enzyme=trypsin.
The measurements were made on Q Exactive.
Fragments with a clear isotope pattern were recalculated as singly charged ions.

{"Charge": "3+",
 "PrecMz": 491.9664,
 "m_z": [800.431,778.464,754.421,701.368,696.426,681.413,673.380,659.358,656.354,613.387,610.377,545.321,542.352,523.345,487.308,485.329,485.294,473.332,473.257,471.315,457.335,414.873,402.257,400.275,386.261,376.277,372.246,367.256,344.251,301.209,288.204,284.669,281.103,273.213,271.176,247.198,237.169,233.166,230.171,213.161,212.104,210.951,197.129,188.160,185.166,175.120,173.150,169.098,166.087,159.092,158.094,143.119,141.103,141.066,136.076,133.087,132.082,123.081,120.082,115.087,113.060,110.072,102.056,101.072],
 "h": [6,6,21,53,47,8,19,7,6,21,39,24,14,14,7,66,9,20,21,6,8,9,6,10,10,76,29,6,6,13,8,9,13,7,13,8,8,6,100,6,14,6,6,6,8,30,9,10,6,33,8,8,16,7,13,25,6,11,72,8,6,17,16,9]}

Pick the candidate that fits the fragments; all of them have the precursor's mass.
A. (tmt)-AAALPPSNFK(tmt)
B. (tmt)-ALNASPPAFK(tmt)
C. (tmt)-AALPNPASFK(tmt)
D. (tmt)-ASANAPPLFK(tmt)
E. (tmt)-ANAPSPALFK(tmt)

The answer is (tmt)-AALPNPASFK(tmt), option C. Counting the matched b and y ions gives 4 for A, 3 for B, 9 for C, 3 for D and 3 for E.

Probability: 99%
Peaks accounted for:
  120.082 imm(F)
  230.171 tag ion
  273.213 a1
  301.209 b1
  344.251 a2
  372.246 b2
  376.277 y1
  457.335 a3
  485.329 b3
  523.345 y2
  610.377 y3
  681.413 y4
  696.426 b5
  778.464 y5